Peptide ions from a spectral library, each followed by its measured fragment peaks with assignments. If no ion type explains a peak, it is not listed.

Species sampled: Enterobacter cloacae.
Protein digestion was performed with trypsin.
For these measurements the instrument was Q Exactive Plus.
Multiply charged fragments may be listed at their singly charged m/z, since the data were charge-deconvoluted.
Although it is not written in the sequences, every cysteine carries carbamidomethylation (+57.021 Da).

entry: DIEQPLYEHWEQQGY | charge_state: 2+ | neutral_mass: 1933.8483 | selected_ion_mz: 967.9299
# Product m/z|Relative [%]|Ion
136.076|28|immonium Y
159.092|8|immonium W
182.082|13|y1
201.124|100|a2
229.119|53|b2
239.102|8|y2
349.152|15|y3-H2O
350.136|4|y3-NH3
358.162|35|b3
367.163|10|y3
477.213|7|y4-H2O
486.225|6|b4
495.226|3|y4
503.251|4|int(PLYE)
581.247|6|int(HWEQ)
640.310|19|int(PLYEH)
810.354|4|y6
826.389|26|int(PLYEHW)
947.390|12|y7
1076.461|7|y8
1239.517|11|y9
1311.617|7|b10
1431.665|6|y11-H2O
1432.641|12|y11-NH3
1433.622|12|y11-NH3 13C
1440.645|7|b11
1441.658|9|b11 13C
1449.649|79|y11
1559.687|6|y12-H2O
1568.716|18|b12
END
Conf.: very high, 99%